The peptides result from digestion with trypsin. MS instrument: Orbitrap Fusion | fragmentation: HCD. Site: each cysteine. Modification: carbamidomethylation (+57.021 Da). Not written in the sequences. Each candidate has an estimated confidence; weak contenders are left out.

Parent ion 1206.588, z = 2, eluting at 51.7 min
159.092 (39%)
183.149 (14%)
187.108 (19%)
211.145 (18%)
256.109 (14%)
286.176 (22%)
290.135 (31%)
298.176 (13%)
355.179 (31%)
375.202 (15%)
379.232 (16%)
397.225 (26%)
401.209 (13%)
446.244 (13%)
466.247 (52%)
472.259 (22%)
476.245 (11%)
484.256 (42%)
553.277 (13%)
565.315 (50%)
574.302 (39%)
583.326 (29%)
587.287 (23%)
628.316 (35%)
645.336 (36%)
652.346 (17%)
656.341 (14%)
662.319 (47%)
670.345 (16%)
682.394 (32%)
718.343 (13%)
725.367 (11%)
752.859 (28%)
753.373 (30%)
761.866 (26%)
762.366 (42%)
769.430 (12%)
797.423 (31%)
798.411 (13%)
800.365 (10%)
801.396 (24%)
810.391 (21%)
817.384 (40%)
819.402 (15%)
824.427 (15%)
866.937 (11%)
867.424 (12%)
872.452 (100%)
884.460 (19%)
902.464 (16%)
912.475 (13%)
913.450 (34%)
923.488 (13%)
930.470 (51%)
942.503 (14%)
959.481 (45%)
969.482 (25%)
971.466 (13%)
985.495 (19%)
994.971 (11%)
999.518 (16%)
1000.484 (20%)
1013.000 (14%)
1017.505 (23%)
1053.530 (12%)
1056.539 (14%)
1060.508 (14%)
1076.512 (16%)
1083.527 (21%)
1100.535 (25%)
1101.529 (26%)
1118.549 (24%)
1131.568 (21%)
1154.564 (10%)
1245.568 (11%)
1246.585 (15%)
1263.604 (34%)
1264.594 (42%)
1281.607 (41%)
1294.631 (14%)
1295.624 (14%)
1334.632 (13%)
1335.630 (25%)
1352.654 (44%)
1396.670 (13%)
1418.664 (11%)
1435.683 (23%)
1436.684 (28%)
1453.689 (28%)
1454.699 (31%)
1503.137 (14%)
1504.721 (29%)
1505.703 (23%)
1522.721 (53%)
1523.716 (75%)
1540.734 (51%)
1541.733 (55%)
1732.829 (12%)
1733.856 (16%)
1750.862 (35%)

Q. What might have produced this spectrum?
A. FLNAQAGDLSTYATSPIWSVVDG (0.99)

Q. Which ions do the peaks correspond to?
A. 290.14: y3, 662.32: y6, 872.45: y8, 959.48: y9, 1131.57: y11, 1294.63: y12, 375.20: b3, 446.24: b4, 574.30: b5, 645.34: b6, 817.38: b8, 930.47: b9, 1017.51: b10, 1118.55: b11, 1281.61: b12, 1352.65: b13, 1453.69: b14, 1540.73: b15, 1750.86: b17, 628.32: b6-17, 800.37: b8-17, 913.45: b9-17, 1000.48: b10-17, 1100.54: b11-18, 1101.53: b11-17, 1263.60: b12-18, 1264.59: b12-17, 1334.63: b13-18, 1335.63: b13-17, 1435.68: b14-18, 1436.68: b14-17, 1522.72: b15-18, 1523.72: b15-17, 1733.86: b17-17, 183.15: internal PI-28, 187.11: internal SV, 211.15: internal PI, 286.18: internal SVV, 298.18: internal SPI, 397.23: internal PIW, 472.26: internal WSVV, 484.26: internal SPIW, 583.33: internal PIWSV, 682.39: internal PIWSVV, 159.09: immonium W, 1295.62: y12+i, 1454.70: b14+i, 1541.73: b15+i